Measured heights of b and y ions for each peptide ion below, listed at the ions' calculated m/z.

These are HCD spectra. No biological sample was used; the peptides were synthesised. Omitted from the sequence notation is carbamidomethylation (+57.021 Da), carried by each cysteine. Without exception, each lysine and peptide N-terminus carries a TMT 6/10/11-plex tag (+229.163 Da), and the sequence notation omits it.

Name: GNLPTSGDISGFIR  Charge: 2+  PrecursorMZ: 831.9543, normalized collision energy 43
175.119; 0.43 [y1]
287.192; 0.30 [b1]
288.203; 0.07 [y2]
401.235; 1.00 [b2]
435.271; 0.03 [y3]
492.293; 0.07 [y4]
514.319; 0.47 [b3]
579.325; 0.08 [y5]
611.371; 0.02 [b4]
692.409; 0.58 [y6]
712.419; 0.07 [b5]
799.451; 0.03 [b6]
807.436; 0.02 [y7]
856.473; 0.02 [b7]
864.457; 0.04 [y8]
951.489; 0.06 [y9]
971.500; 0.25 [b8]
1052.537; 0.04 [y10]
1084.584; 0.02 [b9]
1149.590; 0.24 [y11]
1171.616; 0.02 [b10]
1228.637; 0.04 [b11]
1262.674; 0.03 [y12]
1375.706; 0.01 [b12]
1376.717; 0.02 [y13]

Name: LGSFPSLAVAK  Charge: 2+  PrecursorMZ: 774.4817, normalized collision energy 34
343.254; 0.37 [b1]
376.276; 0.39 [y1]
400.276; 0.17 [b2]
447.313; 0.47 [y2]
457.797; 0.03 [y7++]
487.308; 0.50 [b3]
531.331; 0.02 [y8++]
546.381; 0.22 [y3]
617.418; 0.27 [y4]
634.376; 0.81 [b4]
730.502; 0.13 [y5]
731.429; 0.03 [b5]
817.534; 0.11 [y6]
818.461; 0.12 [b6]
914.587; 1.00 [y7]
931.545; 0.15 [b7]
1002.582; 0.23 [b8]
1061.656; 0.13 [y8]
1101.651; 0.18 [b9]
1148.688; 0.06 [y9]
1172.688; 0.12 [b10]
1205.709; 0.28 [y10]

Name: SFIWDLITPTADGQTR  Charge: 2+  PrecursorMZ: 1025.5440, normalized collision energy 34
175.119; 0.10 [y1]
276.167; 0.02 [y2]
317.202; 0.21 [b1]
461.247; 1.00 [y4]
464.271; 0.41 [b2]
576.274; 0.05 [y5]
577.355; 0.45 [b3]
647.311; 0.02 [y6]
748.358; 0.01 [y7]
763.434; 0.12 [b4]
845.411; 0.22 [y8]
878.461; 0.43 [b5]
946.459; 0.18 [y9]
991.545; 0.19 [b6]
1059.543; 0.10 [y10]
1104.629; 0.14 [b7]
1172.627; 0.18 [y11]
1205.677; 0.09 [b8]
1287.654; 0.06 [y12]
1473.733; 0.06 [y13]
1586.817; 0.01 [y14]
1589.841; 0.02 [b12]

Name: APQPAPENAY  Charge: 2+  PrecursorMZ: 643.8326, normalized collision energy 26
182.081; 0.02 [y1]
253.118; 0.02 [y2]
301.207; 0.05 [b1]
367.161; 0.03 [y3]
526.319; 0.30 [b3]
593.257; 0.27 [y5]
623.371; 0.02 [b4]
694.409; 1.00 [b5]
761.346; 0.05 [y7]
920.504; 0.08 [b7]
1034.547; 0.06 [b8]
1105.584; 0.02 [b9]

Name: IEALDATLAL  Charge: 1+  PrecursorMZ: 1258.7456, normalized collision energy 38
343.254; 0.33 [b1]
472.297; 0.72 [b2]
543.334; 0.56 [b3]
656.418; 0.24 [b4]
771.445; 1.00 [b5]
842.482; 0.33 [b6]
943.530; 0.22 [b7]
1056.614; 0.05 [b8]
1127.651; 0.02 [b9]

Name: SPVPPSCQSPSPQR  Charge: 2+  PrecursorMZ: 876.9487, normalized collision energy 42
175.119; 0.25 [y1]
317.202; 1.00 [b1]
400.230; 0.19 [y3]
414.255; 0.17 [b2]
487.262; 0.04 [y4]
513.323; 0.76 [b3]
572.264; 0.10 [y10++]
584.315; 0.33 [y5]
620.791; 0.23 [y11++]
671.347; 0.19 [y6]
799.406; 0.09 [y7]
959.436; 0.08 [y8]
1046.468; 0.12 [y9]
1143.521; 0.23 [y10]
1169.582; 0.02 [b9]
1240.574; 0.54 [y11]
1339.642; 0.02 [y12]
1436.695; 0.19 [y13]

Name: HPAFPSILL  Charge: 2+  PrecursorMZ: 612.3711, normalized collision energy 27
132.102; 0.03 [y1]
245.186; 0.53 [y2]
341.697; 0.29 [b4++]
358.270; 0.03 [y3]
367.229; 0.31 [b1]
390.224; 0.15 [b5++]
433.740; 0.97 [b6++]
490.282; 1.00 [b7++]
535.319; 0.26 [b3]
542.355; 0.31 [y5]
546.824; 0.56 [b8++]
682.387; 0.95 [b4]
689.423; 0.05 [y6]
857.513; 0.02 [y8]
866.472; 0.21 [b6]
979.556; 0.48 [b7]
1092.640; 0.05 [b8]